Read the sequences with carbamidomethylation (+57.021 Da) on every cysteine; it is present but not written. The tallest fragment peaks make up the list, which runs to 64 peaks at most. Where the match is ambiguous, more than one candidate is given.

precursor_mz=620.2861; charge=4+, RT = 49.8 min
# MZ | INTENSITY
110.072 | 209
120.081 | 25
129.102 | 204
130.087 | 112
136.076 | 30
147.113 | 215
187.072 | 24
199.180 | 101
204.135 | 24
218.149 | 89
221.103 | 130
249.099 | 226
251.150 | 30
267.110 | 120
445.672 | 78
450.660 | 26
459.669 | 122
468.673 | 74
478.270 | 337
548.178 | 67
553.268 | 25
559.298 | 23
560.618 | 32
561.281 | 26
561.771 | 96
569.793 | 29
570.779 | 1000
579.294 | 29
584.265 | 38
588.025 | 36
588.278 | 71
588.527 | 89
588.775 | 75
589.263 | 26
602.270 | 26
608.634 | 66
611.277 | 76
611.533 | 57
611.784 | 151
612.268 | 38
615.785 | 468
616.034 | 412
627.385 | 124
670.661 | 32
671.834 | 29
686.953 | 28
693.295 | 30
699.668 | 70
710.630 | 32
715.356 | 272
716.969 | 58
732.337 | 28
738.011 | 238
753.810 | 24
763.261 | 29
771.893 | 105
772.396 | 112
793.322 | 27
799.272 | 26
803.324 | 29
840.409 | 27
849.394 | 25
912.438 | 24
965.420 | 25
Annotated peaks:
y1 +K 147.113
y2 +A 218.149
y6 627.385
y9²⁺ +GRD 478.270
y11²⁺ +SN(deam) 579.294
y13²⁺ +GQ 671.834
y14²⁺ +S 715.356
y15²⁺ +I 771.893
y16³⁺ +H 560.618
y18²⁺ +GS 912.438
y18³⁺ 608.634
y20³⁺ +GE 670.661
y21³⁺ +S 699.668
y22³⁺ +D 738.011
y23⁴⁺ +H 588.025
b2 +EH 267.110
b8 799.272
b9²⁺ +H 468.673
y1-H2O 129.102
y1-NH3 130.087
y11-NH3²⁺ 570.779
b2-H2O 249.099
b9-H2O²⁺ 459.669
parent-H2O⁴⁺ 615.785
parent-NH3⁴⁺ 616.034
int. GE 187.072
int. HI 251.150
imm. H 110.072
y23⁴⁺ 13C 588.278
y23⁴⁺ 13C2 588.527
y23⁴⁺ 13C3 588.775
y15²⁺ 13C 772.396
Peptide: EHDSGEGSHISGQSN(deam)GRDPQALAK
Assignment confidence: high, 98%
Formula: C99H156N34O41; Theoretical neutral mass: 2477.1167 Da; Error: -0.6 ppm; Matched intensity: 78%; Cleavages seen: 14 of 23; Protein: Protein argonaute-1 (AGO1, Q9UL18); Organism: Homo sapiens; Precursor neutral mass: 2477.115 Da; Order taken from the database: G5-E6, G7-S8, G12-Q13, S14-N15, G16-D18, P19-L22

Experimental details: The sample comes from Homo sapiens. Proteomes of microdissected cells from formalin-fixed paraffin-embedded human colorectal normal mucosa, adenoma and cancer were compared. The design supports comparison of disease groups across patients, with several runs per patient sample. The sample: material: colorectal tissue, microdissected cells (FFPE); clinical group: adenoma. Digest: trypsin. MS/MS fragmentation: HCD.